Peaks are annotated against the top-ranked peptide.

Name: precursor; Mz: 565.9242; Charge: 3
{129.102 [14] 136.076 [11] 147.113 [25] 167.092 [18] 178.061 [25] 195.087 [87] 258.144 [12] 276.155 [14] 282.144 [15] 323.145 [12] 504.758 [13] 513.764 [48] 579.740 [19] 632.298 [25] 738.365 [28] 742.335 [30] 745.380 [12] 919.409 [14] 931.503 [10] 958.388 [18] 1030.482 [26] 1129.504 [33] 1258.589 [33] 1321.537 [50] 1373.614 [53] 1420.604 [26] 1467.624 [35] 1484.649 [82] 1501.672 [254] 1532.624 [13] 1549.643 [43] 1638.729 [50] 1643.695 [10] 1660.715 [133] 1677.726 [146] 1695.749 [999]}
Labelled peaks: y_1 = 147.11, y_2 = 276.16, y_6 = 738.37, y_11 = 1258.59, y_12 = 1373.61, y_13 = 1501.67, y_14 = 1638.73, b_2 = 195.09, b_3 = 323.15, b_9 = 958.39, b_11(2+) = 579.74, b_12 = 1321.54, b_13 = 1420.60, b_14 = 1549.64, y_1-18 = 129.10, y_2-18 = 258.14, y_13-17 = 1484.65, y_13-18(2+) = 742.34, b_14-17 = 1532.62, a_2 = 167.09, prec = 1695.75, imm(Y) = 136.08
Suggested sequence: GHQDVEAAQAEYVEK plus a sodium ion in place of a proton (+21.982 Da), site not determined
ID confidence: 90%
Protein match: Propionyl-CoA carboxylase beta chain, mitochondrial (Pccb, Q99MN9) | Location: 477-491

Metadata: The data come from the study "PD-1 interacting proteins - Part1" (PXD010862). Taxon: Mus musculus. Recorded for this sample: material: CD4+ effector T cells; extract: Strep-Tactin affinity purification of PD-1 complexes. The protease used was trypsin. The instrument was Orbitrap Fusion Lumos. Peaks come from MaxQuant's processed lists, in which most multiply charged fragments are given as 1+.